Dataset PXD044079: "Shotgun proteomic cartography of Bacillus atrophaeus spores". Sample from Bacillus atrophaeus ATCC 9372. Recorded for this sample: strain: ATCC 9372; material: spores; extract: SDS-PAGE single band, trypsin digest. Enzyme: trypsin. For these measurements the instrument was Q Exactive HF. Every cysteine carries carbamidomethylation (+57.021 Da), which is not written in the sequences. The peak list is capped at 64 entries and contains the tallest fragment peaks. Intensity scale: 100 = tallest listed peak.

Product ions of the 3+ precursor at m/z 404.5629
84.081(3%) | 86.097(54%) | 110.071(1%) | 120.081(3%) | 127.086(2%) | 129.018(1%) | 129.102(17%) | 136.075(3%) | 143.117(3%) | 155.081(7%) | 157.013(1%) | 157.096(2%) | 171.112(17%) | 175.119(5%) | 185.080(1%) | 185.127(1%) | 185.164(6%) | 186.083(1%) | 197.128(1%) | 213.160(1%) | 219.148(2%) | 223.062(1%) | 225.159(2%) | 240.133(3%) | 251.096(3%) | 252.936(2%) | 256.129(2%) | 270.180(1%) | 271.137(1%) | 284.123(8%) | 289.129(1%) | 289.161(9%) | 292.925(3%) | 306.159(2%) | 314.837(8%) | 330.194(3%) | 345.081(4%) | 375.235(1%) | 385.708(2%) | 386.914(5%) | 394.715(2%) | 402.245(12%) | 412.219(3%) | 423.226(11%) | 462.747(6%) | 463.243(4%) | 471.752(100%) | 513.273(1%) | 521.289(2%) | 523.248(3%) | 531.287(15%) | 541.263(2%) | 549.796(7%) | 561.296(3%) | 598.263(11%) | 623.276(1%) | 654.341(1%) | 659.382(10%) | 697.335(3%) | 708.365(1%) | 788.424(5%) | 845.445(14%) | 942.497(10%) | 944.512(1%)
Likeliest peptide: IGVPGEKELGGR - 99%
Elemental formula: C52H90N16O17; Precursor mass error: -0.1 ppm; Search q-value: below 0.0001; Source protein: Thioredoxin reductase (BATR1942_15300, A0ABM5M1P7); Residues: 119-130; Precursor neutral mass: 1210.667 Da; Residues the ladder does not order: none
Labelled peaks:
84.081(3%) <Imm-K-NH3> | 86.097(54%) <Imm-L/I> | 110.071(1%) <?> | 120.081(3%) <?> | 127.086(2%) <internal PG-CO> | 129.018(1%) <?> | 129.102(17%) <internal GV-CO> | 136.075(3%) <?> | 143.117(3%) <a2> | 155.081(7%) <internal PG> | 157.013(1%) <?> | 157.096(2%) <internal GV> | 171.112(17%) <b2> | 175.119(5%) <y1> | 185.080(1%) <?> | 185.127(1%) <?> | 185.164(6%) <?> | 186.083(1%) <?> | 197.128(1%) <internal VP> | 213.160(1%) <?> | 219.148(2%) <?> | 223.062(1%) <?> | 225.159(2%) <?> | 240.133(3%) <?> | 251.096(3%) <?> | 252.936(2%) <?> | 256.129(2%) <?> | 270.180(1%) <b3> | 271.137(1%) <?> | 284.123(8%) <internal PGE> | 289.129(1%) <?> | 289.161(9%) <y3> | 292.925(3%) <?> | 306.159(2%) <?> | 314.837(8%) <y9+++> | 330.194(3%) <y6++> | 345.081(4%) <?> | 375.235(1%) <?> | 385.708(2%) <y7-H2O++> | 386.914(5%) <?> | 394.715(2%) <y7++> | 402.245(12%) <y4> | 412.219(3%) <internal PGEK> | 423.226(11%) <y8++> | 462.747(6%) <y9-H2O++> | 463.243(4%) <y9-NH3++> | 471.752(100%) <y9++> | 513.273(1%) <y5-H2O> | 521.289(2%) <y10++> | 523.248(3%) <?> | 531.287(15%) <y5> | 541.263(2%) <internal PGEKE> | 549.796(7%) <y11++> | 561.296(3%) <?> | 598.263(11%) <?> | 623.276(1%) <?> | 654.341(1%) <internal PGEKEL> | 659.382(10%) <y6> | 697.335(3%) <?> | 708.365(1%) <?> | 788.424(5%) <y7> | 845.445(14%) <y8> | 942.497(10%) <y9> | 944.512(1%) <?>